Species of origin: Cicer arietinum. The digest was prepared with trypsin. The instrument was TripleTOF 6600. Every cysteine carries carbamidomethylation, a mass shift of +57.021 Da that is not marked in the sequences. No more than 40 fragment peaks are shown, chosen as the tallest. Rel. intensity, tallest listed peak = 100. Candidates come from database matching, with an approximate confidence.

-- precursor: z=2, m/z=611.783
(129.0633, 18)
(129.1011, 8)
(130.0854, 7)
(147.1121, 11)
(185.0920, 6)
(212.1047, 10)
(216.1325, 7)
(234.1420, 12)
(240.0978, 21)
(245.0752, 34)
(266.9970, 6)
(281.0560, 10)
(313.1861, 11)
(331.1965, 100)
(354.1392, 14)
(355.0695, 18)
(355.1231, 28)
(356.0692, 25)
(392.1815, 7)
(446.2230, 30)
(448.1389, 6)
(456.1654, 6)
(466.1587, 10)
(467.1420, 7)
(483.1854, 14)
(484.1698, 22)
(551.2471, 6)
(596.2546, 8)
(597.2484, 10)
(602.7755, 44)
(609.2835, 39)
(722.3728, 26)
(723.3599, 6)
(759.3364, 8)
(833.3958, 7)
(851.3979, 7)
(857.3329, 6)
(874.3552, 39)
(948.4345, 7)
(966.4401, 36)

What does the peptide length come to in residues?
The peptide has 10 residues.

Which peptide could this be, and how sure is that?
QQDEIYDPSK
ID confidence: 99%

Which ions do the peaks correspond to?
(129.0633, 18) [n/a]
(129.1011, 8) [y1-H2O]
(130.0854, 7) [y1-NH3]
(147.1121, 11) [y1]
(185.0920, 6) [internal-PS]
(212.1047, 10) [n/a]
(216.1325, 7) [y2-H2O]
(234.1420, 12) [y2]
(240.0978, 21) [b2-NH3]
(245.0752, 34) [internal-DE]
(266.9970, 6) [n/a]
(281.0560, 10) [n/a]
(313.1861, 11) [y3-H2O]
(331.1965, 100) [y3]
(354.1392, 14) [b3-H2O]
(355.0695, 18) [n/a]
(355.1231, 28) [b3-NH3]
(356.0692, 25) [n/a]
(392.1815, 7) [internal-IYD]
(446.2230, 30) [y4]
(448.1389, 6) [n/a]
(456.1654, 6) [n/a]
(466.1587, 10) [n/a]
(467.1420, 7) [n/a]
(483.1854, 14) [b4-H2O]
(484.1698, 22) [b4-NH3]
(551.2471, 6) [n/a]
(596.2546, 8) [n/a]
(597.2484, 10) [b5-NH3]
(602.7755, 44) [p-H2O++]
(609.2835, 39) [y5]
(722.3728, 26) [y6]
(723.3599, 6) [n/a]
(759.3364, 8) [b6-H2O]
(833.3958, 7) [y7-H2O]
(851.3979, 7) [y7]
(857.3329, 6) [n/a]
(874.3552, 39) [b7-H2O]
(948.4345, 7) [y8-H2O]
(966.4401, 36) [y8]

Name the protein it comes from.
Aspartyl protease family protein At5g10770-like (LOC101498706, A0A1S2Z2K4), residues 190 to 199 (shared; other genes: 1).

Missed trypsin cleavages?
No, none.

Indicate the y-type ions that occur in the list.
y1, y2, y3, y4, y5, y6, y7 and y8.